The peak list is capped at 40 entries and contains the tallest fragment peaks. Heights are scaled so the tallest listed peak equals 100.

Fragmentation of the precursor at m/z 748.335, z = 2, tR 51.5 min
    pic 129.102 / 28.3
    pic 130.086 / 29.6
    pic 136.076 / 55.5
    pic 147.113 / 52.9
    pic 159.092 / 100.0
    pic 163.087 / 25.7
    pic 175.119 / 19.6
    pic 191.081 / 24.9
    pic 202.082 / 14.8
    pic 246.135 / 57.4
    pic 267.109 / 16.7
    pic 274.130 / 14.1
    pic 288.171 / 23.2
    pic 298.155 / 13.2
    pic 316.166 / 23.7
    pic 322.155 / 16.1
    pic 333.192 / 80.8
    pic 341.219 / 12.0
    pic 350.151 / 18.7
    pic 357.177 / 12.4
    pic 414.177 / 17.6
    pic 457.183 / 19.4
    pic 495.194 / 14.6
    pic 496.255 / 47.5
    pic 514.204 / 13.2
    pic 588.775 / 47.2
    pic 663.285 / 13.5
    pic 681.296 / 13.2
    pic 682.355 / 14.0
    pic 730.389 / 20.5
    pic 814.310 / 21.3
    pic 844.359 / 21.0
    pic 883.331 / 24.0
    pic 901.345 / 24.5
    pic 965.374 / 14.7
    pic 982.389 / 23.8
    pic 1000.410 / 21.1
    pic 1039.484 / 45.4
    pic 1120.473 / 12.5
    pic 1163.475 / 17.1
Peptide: [Carbamyl]-FEHGGQDSVYWK
Estimated probability: 99%
Also possible: none
Mods: carbamylation on the N-terminus
Formula: C68H90N18O21
Intensity explained: 71%
Backbone bonds with an ion: 9 of 11
Protein's organism: Homo sapiens
Order taken from the database: G5-D7
Annotated peaks:
  147.113 y1
  333.192 y2
  496.255 y3
  682.355 y5
  1039.484 y9
  588.775 y10++
  191.081 b1
  457.183 b3
  514.204 b4
  814.310 b7
  901.345 b8
  1000.410 b9
  1163.475 b10
  129.102 y1-H2O
  130.086 y1-NH3
  316.166 y2-NH3
  883.331 b8-H2O
  163.087 a1
  267.109 int EH
  322.155 int YW-CO
  350.151 int YW
  136.076 imm. Y
  159.092 imm. W

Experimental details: The material is from Homo sapiens. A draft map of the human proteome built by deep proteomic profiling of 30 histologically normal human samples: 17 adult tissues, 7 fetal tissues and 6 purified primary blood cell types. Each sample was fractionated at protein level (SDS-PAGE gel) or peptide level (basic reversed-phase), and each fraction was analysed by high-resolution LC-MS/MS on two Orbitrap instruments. Sample details: clinical group: histologically normal; time: adult; material: CD4+ T cells; extract: basic reversed-phase peptide fractionation; method: basic reversed-phase fractionation, LTQ Orbitrap Elite; fraction: 14. Protein digestion was performed with trypsin. Precursors were fragmented using HCD.